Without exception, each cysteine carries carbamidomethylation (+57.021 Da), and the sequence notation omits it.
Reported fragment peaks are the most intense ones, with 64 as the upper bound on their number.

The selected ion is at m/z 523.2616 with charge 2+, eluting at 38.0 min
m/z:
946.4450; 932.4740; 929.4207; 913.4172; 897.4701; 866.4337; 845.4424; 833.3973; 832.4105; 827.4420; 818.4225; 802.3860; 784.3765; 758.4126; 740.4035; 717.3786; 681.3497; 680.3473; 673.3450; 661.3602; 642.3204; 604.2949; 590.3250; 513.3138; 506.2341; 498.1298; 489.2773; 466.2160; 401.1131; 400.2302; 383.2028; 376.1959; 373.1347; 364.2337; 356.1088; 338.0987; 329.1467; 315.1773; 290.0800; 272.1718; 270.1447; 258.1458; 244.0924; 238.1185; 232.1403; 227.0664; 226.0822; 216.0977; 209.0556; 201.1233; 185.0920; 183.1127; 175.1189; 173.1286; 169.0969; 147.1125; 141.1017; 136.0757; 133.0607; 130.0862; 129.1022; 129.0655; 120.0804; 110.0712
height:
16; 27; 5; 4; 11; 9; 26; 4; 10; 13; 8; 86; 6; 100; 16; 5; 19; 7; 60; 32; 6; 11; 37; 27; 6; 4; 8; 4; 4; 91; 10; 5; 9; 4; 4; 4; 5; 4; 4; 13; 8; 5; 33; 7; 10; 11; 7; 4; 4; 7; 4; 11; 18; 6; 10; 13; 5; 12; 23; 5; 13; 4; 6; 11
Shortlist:
1. VNDINDVEK	very likely
Calculated monoisotopic mass: 1044.5088 Da; Share of listed intensity explained: 9%; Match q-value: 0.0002; Protein: Inorganic pyrophosphatase (g.23626, A0A1B6EPR7); Position in protein: 203-211; Observed mass: 1044.509 Da; Residues the ladder does not order: N5-E8
Marked peaks: {"y_8": 946.4450, "y_1-H2O": 129.1022, "y_1": 147.1125, "y_5": 604.2949, "y_7": 832.4105, "y_8-NH3": 929.4207, "b_3": 329.1467, "y_2-H2O": 258.1458, "y_6": 717.3786, "y_1-NH3": 130.0862}
Probably co-isolated: DQECLPAGR (2+), giving y_1 175.1189, y_2 232.1403, b_2 244.0924, b_3 373.1347, y_4 400.2302, y_5 513.3138, y_6 673.3450, y_7 802.3860

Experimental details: Sample conditions: organism: Cuerna striata; material: spermatostyles (pooled from several males); extract: SDS-PAGE gel slice, in-gel tryptic digest; fraction: gel slice 4. The protease here was trypsin. Acquired on Orbitrap Fusion Lumos.